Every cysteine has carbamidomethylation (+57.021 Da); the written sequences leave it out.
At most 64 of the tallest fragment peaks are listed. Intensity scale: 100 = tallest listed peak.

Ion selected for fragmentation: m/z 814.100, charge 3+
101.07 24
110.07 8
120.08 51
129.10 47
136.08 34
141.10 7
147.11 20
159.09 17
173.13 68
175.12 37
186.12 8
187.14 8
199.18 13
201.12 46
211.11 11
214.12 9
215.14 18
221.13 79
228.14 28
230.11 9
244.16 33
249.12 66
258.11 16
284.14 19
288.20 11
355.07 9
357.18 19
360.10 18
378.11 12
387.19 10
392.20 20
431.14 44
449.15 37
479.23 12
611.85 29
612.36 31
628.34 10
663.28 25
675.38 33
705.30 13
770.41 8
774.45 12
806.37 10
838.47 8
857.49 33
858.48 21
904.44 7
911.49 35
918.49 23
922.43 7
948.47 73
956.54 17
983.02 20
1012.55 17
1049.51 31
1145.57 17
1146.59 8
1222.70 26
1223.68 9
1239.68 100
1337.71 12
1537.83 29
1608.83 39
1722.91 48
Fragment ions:
175.12 y1 +R
675.38 y6
774.45 y7 +V
911.49 y8 +H
1012.55 y9 +T
1222.70 y11 +PL
611.85 y11++
1337.71 y12 +D
1537.83 y14 +SL
1722.91 y16 +NA
918.49 y17++ +L
983.02 y18++ +E
249.12 b2 +TF
221.13 a2
357.18 internal-VQE
387.19 internal-ASLD
101.07 Imm-Q
110.07 Imm-H
120.08 Imm-F
Top candidate: TFVQELNASLDPLTHVSNTVVR
ID confidence: confident, 99%
Modified residues: none
Share of listed intensity explained: 36%
Backbone bonds with an ion: 12 of 21
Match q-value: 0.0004
Protein match: DNA polymerase (27H14.40, Q585S7)
Organism: Trypanosoma brucei
Measured neutral mass: 2439.278 Da

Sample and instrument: Sample source (organism): Trypanosoma brucei. Experimental condition: material: cells; time: bloodstream form. enzyme=trypsin. The instrument used was Q Exactive. The software merged each recognised isotope cluster into one peak at charge 1.